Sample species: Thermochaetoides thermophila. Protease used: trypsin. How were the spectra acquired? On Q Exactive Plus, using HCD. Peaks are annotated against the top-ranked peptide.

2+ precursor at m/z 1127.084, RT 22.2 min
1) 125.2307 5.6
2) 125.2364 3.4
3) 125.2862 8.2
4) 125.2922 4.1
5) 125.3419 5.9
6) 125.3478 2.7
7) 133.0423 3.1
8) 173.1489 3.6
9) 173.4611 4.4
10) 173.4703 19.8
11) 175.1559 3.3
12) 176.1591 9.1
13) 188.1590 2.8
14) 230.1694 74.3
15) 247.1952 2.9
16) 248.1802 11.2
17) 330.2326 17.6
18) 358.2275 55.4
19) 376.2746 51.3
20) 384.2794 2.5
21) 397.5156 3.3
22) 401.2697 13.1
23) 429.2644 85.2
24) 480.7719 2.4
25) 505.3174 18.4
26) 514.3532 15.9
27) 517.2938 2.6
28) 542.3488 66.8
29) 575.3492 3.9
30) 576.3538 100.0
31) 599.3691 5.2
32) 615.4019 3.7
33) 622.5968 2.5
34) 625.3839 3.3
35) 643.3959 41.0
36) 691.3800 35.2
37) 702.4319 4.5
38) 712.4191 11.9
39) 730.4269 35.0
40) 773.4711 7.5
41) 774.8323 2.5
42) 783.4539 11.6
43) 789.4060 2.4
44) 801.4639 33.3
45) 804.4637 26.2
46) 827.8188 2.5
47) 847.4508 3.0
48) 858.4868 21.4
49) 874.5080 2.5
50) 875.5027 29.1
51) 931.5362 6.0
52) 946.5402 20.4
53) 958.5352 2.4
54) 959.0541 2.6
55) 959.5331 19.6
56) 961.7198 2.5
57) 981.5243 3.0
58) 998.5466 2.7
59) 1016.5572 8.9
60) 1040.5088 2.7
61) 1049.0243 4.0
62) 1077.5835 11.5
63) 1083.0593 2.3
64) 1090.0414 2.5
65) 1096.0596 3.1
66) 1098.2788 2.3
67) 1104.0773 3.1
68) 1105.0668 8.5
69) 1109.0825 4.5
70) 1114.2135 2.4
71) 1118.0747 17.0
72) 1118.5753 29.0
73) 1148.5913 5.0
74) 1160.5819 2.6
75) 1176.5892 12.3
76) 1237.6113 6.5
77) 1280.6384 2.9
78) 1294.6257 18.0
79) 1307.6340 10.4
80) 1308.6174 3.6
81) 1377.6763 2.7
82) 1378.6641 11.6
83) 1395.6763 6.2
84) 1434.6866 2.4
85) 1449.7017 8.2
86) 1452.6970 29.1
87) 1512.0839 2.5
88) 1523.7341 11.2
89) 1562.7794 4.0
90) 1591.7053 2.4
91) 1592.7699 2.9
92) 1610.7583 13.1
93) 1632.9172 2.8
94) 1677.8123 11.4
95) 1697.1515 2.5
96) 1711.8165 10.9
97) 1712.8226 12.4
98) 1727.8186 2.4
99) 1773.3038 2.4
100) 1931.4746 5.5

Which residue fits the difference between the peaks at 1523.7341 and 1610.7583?
They sit 87.0242 apart, and that matches serine (S) (residue mass 87.0320).

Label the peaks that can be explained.
- 376.2746: y1
- 505.3174: y2
- 576.3538: y3
- 691.3800: y4
- 804.4637: y5
- 875.5027: y6
- 946.5402: y7
- 1077.5835: y8
- 1237.6113: y9
- 1294.6257: y10
- 1395.6763: y11
- 1452.6970: y12
- 1523.7341: y13
- 1610.7583: y14
- 1711.8165: y15
- 358.2275: b1
- 429.2644: b2
- 542.3488: b3
- 643.3959: b4
- 730.4269: b5
- 801.4639: b6
- 858.4868: b7
- 959.5331: b8
- 1016.5572: b9
- 1176.5892: b10
- 1307.6340: b11
- 1378.6641: b12
- 1449.7017: b13
- 1562.7794: b14
- 1677.8123: b15
- 1377.6763: y11-H2O
- 1434.6866: y12-H2O
- 1592.7699: y14-H2O
- 625.3839: b4-H2O
- 712.4191: b5-H2O
- 783.4539: b6-H2O
- 998.5466: b9-H2O
- 330.2326: a1
- 401.2697: a2
- 514.3532: a3
- 615.4019: a4
- 702.4319: a5
- 773.4711: a6
- 931.5362: a8
- 1148.5913: a10
- 1118.0747: prec-H2O++
- 1118.5753: prec-NH3++
- 133.0423: imm C(cam)
- 230.1694: whole tag
- 1712.8226: y15 iso1

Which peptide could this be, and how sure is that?
- [TMT6plex]-QAITSAGTGC[Carbamidomethyl]MAALDAEK[TMT6plex]: 0.99

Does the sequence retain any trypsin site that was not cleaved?
Zero missed sites.

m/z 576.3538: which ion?
The ion y3 accounts for m/z 576.3538: the last 3 residues (AEK), charge 1+.

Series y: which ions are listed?
y1, y2, y3, y4, y5, y6, y7, y8, y9, y10, y11, y12, y13, y14 and y15.